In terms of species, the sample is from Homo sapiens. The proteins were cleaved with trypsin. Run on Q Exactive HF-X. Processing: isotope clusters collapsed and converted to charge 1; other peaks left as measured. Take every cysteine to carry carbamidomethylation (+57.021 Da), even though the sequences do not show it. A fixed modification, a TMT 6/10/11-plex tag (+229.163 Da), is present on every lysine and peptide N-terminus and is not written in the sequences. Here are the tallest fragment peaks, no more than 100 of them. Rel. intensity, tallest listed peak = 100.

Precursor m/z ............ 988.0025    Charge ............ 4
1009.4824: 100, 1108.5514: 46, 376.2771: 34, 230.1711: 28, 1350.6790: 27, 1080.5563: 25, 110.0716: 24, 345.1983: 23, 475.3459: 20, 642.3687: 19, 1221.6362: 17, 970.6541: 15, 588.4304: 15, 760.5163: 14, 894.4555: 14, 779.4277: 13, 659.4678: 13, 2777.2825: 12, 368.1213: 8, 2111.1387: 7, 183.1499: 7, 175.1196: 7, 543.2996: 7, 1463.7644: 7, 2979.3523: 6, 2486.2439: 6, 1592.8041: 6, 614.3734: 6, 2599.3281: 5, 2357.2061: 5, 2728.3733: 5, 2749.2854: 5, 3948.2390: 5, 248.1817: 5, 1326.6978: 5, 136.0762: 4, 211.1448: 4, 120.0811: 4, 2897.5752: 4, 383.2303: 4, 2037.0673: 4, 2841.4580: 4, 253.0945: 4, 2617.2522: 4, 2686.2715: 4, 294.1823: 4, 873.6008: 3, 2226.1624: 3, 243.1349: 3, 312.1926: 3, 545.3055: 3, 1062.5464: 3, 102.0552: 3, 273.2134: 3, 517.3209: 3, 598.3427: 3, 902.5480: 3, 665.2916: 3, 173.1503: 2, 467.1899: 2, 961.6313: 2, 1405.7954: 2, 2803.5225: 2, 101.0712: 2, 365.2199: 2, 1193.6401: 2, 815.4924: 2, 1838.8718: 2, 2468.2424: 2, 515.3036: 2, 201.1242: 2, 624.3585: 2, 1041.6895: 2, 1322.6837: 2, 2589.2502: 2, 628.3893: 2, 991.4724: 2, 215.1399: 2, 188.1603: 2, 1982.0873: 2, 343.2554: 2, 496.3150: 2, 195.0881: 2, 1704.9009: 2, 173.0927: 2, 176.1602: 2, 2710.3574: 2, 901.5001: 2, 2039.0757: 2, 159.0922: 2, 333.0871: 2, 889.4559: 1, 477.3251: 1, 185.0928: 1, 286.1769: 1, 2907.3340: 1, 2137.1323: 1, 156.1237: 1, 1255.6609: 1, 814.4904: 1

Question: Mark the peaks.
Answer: 376.2771 is y1 +K; 475.3459 is y2 +V; 588.4304 is y3 +L; 659.4678 is y4 +A; 760.5163 is y5 +T; 873.6008 is y6 +L; 970.6541 is y7 +P; 1041.6895 is y8 +A; 1982.0873 is y15; 2111.1387 is y16 +E; 2226.1624 is y17 +D; 2357.2061 is y18 +M; 2486.2439 is y19 +E; 2599.3281 is y20 +L; 2728.3733 is y21 +E; 2841.4580 is y22 +L; 345.1983 is b1 +D; 543.2996 is b3 +PT; 642.3687 is b4 +V; 779.4277 is b5 +H; 894.4555 is b6 +D; 1009.4824 is b7 +D; 1108.5514 is b8 +V; 1221.6362 is b9 +L; 1350.6790 is b10 +E; 1463.7644 is b11 +L; 1592.8041 is b12 +E; 1838.8718 is b14 +MD; 2617.2522 is b20; 2777.2825 is b21 +C; 2979.3523 is b23 +MA; 2468.2424 is y19-H2O; 2710.3574 is y21-H2O; 624.3585 is b4-H2O; 991.4724 is b7-H2O; 515.3036 is a3; 614.3734 is a4; 1080.5563 is a8; 1193.6401 is a9; 1322.6837 is a10; 2589.2502 is a20; 2749.2854 is a21; 173.0927 is int(TA); 183.1499 is int(PL-CO); 201.1242 is int(TV); 211.1448 is int(PL); 215.1399 is int(LT); 243.1349 is int(LE); 253.0945 is int(HD); 286.1769 is int(LTA); 294.1823 is int(PLT-H2O); 312.1926 is int(PLT); 368.1213 is int(HDD); 383.2303 is int(APLT); 467.1899 is int(VHDD); 496.3150 is int(PLTAL); 665.2916 is int(PTVHDD); 102.0552 is Imm-E; 110.0716 is Imm-H; 230.1711 is intact tag

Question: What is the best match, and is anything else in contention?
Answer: DPTVHDDVLELEMDELNRHECMAPLTALVK (prob. 99%)

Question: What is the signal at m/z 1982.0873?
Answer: That peak, m/z 1982.0873, is y15: the last 15 residues (LNRHECMAPLTALVK), charge 1+.

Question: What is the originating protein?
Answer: DNA-dependent protein kinase catalytic subunit (PRKDC, P78527), residues 2073 to 2102.